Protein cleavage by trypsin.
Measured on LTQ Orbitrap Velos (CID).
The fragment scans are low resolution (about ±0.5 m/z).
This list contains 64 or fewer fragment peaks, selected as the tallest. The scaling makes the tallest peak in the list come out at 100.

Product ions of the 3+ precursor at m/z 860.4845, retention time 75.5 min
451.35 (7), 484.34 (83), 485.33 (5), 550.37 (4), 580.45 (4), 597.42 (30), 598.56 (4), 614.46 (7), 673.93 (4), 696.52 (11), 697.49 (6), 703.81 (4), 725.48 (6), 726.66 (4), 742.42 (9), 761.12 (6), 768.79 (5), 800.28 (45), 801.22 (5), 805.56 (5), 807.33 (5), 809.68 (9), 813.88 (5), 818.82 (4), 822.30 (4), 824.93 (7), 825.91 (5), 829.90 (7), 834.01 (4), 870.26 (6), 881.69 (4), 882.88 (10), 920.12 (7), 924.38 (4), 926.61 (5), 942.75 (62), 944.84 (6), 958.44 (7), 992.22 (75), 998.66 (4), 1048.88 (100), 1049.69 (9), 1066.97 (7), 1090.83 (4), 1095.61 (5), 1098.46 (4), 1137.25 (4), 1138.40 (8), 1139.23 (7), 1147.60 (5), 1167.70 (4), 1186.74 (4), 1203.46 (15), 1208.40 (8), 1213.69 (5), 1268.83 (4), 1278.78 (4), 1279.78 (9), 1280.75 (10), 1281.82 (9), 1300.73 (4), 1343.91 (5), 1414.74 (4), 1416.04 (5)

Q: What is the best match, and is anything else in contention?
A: (itraq8)-VGQYEVDLASFEQLVLPVLR
Assignment confidence: secure
Next best: nothing close

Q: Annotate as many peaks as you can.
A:
mz,ion
1048.88,b16(2+)
484.34,y4
992.22,b15(2+)
942.75,b14(2+)
800.28,y14(2+)
597.42,y5
1203.46,b19(2+)
696.52,y6
1279.78,b9
809.68,y7
1208.40,b8
697.49,y6 M+1
485.33,y4 M+1
1095.61,b7
1213.69,y10
580.45,y5-NH3
1300.73,y11
881.69,b5
598.56,y5 M+1